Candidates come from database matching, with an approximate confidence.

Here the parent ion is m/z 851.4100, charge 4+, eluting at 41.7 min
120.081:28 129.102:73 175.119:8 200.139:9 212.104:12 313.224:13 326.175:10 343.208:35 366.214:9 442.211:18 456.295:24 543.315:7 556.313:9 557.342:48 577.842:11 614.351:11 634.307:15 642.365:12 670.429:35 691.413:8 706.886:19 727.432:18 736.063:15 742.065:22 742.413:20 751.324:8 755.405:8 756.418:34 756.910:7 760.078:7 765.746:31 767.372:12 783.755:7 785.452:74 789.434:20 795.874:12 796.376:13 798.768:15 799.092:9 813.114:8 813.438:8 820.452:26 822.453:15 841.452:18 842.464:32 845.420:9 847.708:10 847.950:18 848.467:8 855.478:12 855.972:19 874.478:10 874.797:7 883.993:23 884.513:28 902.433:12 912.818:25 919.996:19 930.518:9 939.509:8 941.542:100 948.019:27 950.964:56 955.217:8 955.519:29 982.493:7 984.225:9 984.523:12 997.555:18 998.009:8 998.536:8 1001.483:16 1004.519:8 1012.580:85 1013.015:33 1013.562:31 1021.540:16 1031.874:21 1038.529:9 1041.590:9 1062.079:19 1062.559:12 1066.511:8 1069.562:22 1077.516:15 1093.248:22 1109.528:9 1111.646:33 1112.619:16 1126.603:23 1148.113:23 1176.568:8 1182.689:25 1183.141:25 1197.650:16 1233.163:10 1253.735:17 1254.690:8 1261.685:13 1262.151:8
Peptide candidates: {"VGPGMPVEITGFSETPNVGDELVEMENERAAK": "90%"}
Formula: C145H232N38O52S2
Monoisotopic mass: 3401.6119 Da
Precursor error: -0.3 ppm
Intensity explained: 16%
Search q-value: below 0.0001
Protein's organism: Akkermansia muciniphila
Residues the ladder does not order: V1-M5, P6-E8, I9-G11, S13-E14, G19-L22, E24-K32
Matched peaks: y9 = 1077.516; y10 = 1176.568; y14²⁺ = 795.874; y15²⁺ = 845.420; y16²⁺ = 902.433; y17²⁺ = 950.964; y17³⁺ = 634.307; y18²⁺ = 1001.483; y20²⁺ = 1109.528; b5 = 442.211; b8 = 767.372; b11 = 1038.529; y5-H2O = 556.313; a2 = 129.102; F immonium = 120.081; y14²⁺+i = 796.376
Apparently also in the isolation window: KAITEALDAKLEEVQAQADKAAVAGVDLTLPAR (4+, m/z 852.22): y1 = 175.119; b2 = 200.139; b3 = 313.224; y3 = 343.208; y4 = 456.295; b5 = 543.315; y5 = 557.342; b6 = 614.351; y6 = 670.429; b7 = 727.432; y7 = 785.452; b8 = 842.464; y9 = 941.542; y10 = 1012.580; b10 = 1041.590; y11 = 1111.646; y12 = 1182.689

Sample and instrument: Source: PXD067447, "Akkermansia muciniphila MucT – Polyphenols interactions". Organism(s): Akkermansia muciniphila ATCC BAA-835. Peptides were generated by digestion with trypsin. Mass spectrometer: Orbitrap Exploris 480. Fragmentation method: HCD.